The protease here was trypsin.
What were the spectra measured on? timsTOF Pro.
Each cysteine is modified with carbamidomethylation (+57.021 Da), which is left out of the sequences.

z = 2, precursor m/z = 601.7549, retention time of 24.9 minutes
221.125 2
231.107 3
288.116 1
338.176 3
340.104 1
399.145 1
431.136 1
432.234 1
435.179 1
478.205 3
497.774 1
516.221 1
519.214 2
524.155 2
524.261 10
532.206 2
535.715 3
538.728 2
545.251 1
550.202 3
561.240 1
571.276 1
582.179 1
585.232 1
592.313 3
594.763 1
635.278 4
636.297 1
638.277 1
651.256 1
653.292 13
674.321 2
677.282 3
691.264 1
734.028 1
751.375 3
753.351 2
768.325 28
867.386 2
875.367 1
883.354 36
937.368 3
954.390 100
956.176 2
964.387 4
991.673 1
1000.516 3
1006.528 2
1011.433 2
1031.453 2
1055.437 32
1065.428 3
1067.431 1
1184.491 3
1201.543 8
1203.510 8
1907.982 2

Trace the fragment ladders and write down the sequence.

With m/z 601.7549 and charge 2+, the precursor has a neutral mass of 1201.495 Da.

Reading from the C-terminal end, the y series starts at water plus a proton (19.018):
y2 338.176: +319.158 = tentatively R + Y, order unknown
y3 524.261: +186.085 = W
y4 653.292: +129.031 = E
y5 768.325: +115.033 = D
y6 883.354: +115.029 = D
y7 954.390: +71.036 = A
y8 1055.437: +101.047 = T
From the last y ion to the whole peptide (MH+): 147.07 = F

b series, reading in from the N-terminus, initial value a proton (1.007):
b 435.179: +434.172 = an unread stretch
b 550.202: +115.023 = D

Reading, N- to C-terminus: FTADDEW[319.158] (unresolved stretches are given as masses).

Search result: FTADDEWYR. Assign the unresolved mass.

319.158 Da is YR, whose residues add up to 319.164.
Peptide mass: 1201.504 Da (calculated).

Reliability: high
Peak identities: 221.125 (a_2), 231.107 (b_2-H2O), 288.116 (int(TAD)), 338.176 (y_2), 431.136 (int(ADDE)), 435.179 (b_4), 519.214 (y_8-H2O(2+)), 524.261 (y_3), 532.206 (b_5-H2O), 550.202 (b_5), 635.278 (y_4-H2O), 653.292 (y_4), 768.325 (y_5), 883.354 (y_6), 937.368 (y_7-NH3), 954.390 (y_7), 1055.437 (y_8)